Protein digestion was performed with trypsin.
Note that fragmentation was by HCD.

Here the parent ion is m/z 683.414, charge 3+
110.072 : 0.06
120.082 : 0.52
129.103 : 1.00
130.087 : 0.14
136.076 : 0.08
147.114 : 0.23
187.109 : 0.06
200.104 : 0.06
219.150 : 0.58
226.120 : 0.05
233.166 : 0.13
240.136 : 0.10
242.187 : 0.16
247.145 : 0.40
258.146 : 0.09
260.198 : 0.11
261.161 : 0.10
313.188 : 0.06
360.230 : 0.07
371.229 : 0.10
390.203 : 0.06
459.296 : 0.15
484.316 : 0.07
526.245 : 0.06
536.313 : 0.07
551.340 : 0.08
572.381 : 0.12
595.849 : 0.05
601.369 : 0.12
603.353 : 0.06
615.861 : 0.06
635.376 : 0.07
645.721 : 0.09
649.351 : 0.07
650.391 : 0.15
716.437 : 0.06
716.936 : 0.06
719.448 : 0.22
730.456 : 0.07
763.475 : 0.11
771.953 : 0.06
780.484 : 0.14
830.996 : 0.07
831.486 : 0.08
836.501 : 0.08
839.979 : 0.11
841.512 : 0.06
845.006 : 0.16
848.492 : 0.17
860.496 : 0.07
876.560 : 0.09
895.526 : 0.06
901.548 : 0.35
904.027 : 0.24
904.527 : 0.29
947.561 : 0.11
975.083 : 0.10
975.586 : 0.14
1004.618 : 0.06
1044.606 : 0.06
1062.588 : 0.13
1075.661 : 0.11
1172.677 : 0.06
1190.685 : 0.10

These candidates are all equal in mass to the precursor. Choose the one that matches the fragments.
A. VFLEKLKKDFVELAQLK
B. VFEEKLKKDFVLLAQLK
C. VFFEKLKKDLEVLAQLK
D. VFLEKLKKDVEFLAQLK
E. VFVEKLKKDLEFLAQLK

Candidate D. The number of matched b and y ions is 18 for A, 8 for B, 9 for C, 20 for D and 13 for E.

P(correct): 0.99
Ions assigned: 120.082: imm F; 129.103: y1-H2O; 130.087: y1-NH3; 147.114: y1; 200.104: int. AQ; 219.150: a2; 233.166: int. FL-CO; 240.136: int. EK-H2O; 242.187: y2-H2O; 247.145: b2; 258.146: int. EK; 260.198: y2; 261.161: int. FL; 313.188: int. LAQ; 360.230: b3; 371.229: y3-NH3; 390.203: int. FLE; 459.296: y4; 484.316: int. LEKL; 551.340: b9++; 572.381: y5; 595.849: y10++; 601.369: y15+++; 650.391: y16+++; 716.437: y12++; 716.936: y12++ isotope; 719.448: y6; 730.456: b6; 780.484: y13++; 830.996: b14++; 845.006: y14++; 848.492: y7; 901.548: y15++; 947.561: y8; 975.083: y16++; 975.586: y16++ isotope; 1062.588: y9; 1172.677: y10-H2O; 1190.685: y10